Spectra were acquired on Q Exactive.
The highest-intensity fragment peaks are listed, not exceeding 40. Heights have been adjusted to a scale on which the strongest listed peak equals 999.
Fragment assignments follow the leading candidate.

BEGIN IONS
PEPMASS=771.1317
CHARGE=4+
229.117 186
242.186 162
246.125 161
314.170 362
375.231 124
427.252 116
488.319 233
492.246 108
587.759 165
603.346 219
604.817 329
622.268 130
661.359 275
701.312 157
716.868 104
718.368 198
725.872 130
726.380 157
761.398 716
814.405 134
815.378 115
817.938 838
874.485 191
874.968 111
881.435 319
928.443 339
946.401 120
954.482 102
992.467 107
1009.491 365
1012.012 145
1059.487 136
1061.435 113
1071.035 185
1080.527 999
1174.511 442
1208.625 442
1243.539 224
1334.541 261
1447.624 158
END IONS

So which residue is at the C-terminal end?
Arginine (R).

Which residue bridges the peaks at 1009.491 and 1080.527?
The gap comes to 71.036. The residue that fits is alanine (A), residue mass 71.037.

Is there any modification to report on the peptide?
Yes, the peptide bears carbamidomethylation on C11.

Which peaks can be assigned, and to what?
- b2, 229.12
- IK internal, 242.19
- IAE internal, 314.17
- y3, 375.23
- IIAE internal, 427.25
- y4, 488.32
- b10 2+, 587.76
- y5, 603.35
- y10 2+, 604.82
- y11 2+, 661.36
- b6, 701.31
- y12-H2O 2+, 716.87
- y6, 718.37
- y12 2+, 725.87
- y12 2+ iso1, 726.38
- y13 2+, 761.40
- b7, 814.41
- y14 2+, 817.94
- y15 2+, 874.49
- y7, 881.44
- b8, 928.44
- y16 2+, 954.48
- y8-NH3, 992.47
- y8, 1009.49
- y17 2+, 1012.01
- b9, 1059.49
- y9, 1080.53
- b10, 1174.51
- y10, 1208.63
- b11, 1334.54
- b12, 1447.62

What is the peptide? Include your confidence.
LDNSRDLNMDC[Carbamidomethyl]IIAEIKAQYDDIVTR - near certain